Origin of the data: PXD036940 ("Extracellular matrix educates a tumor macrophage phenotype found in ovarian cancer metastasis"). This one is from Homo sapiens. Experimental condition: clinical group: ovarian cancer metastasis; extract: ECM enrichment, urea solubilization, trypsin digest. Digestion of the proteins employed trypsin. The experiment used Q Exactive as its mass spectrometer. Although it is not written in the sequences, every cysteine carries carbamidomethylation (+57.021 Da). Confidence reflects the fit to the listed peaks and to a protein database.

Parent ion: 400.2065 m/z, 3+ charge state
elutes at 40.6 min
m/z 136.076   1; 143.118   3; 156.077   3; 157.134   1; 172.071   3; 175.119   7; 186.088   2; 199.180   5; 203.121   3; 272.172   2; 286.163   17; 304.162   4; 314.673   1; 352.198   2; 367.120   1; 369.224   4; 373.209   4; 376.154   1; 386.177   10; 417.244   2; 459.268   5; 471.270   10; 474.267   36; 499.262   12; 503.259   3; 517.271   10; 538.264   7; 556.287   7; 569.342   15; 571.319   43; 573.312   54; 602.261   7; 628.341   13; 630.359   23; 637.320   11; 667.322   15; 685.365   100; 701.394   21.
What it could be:
  EISPGSGPGEIR (prob. 0.90)
Modified residues: none | Formula: C50H83N15O19 | Theoretical neutral mass: 1197.5990 Da | Mass error: -1.1 ppm | Explained intensity: 25% | Bonds covered: 5 of 11 | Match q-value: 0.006 | Taxon: Homo sapiens
Peak assignments: 175.119 = y1 | 286.163 = y5^2 | 314.673 = y6^2 | 417.244 = y3 | 474.267 = y4 | 571.319 = y5 | 628.341 = y6